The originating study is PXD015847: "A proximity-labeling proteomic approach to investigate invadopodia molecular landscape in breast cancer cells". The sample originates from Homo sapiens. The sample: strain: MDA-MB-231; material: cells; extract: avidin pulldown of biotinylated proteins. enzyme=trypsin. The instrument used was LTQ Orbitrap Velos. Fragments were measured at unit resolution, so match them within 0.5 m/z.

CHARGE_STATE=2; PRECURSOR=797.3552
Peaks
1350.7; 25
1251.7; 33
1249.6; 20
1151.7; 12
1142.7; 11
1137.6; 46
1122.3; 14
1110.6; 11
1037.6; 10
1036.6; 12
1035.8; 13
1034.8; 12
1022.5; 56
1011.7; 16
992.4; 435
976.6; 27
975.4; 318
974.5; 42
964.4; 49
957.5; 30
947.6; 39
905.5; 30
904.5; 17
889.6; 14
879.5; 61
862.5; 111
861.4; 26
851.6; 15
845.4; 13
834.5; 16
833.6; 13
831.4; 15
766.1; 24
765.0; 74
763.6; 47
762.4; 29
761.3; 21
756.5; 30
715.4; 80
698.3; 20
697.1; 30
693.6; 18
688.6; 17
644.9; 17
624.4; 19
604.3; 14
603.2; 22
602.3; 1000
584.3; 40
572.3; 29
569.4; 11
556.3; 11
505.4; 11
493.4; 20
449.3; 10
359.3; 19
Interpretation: [+57.0215]-GDLNDC[+57.0215]FIPC[+57.0215]TPK, about even, 60%; alternatively GD[+57.0215]LNDC[+57.0215]FIPC[+57.0215]TPK, less likely, 15%; alternatively something else, less likely, 25%
Fragment matches, assuming the first: 572.3 b5 | 584.3 y5-H2O | 602.3 y5 | 603.2 y5 13C | 715.4 y6 | 861.4 b7-H2O | 862.5 y7 | 879.5 b7 | 974.5 b8-H2O | 975.4 b8-NH3 | 976.6 b8-NH3 13C | 992.4 b8 | 1022.5 y8 | 1137.6 y9 | 1249.6 b10 | 1251.7 y10 | 1350.7 b11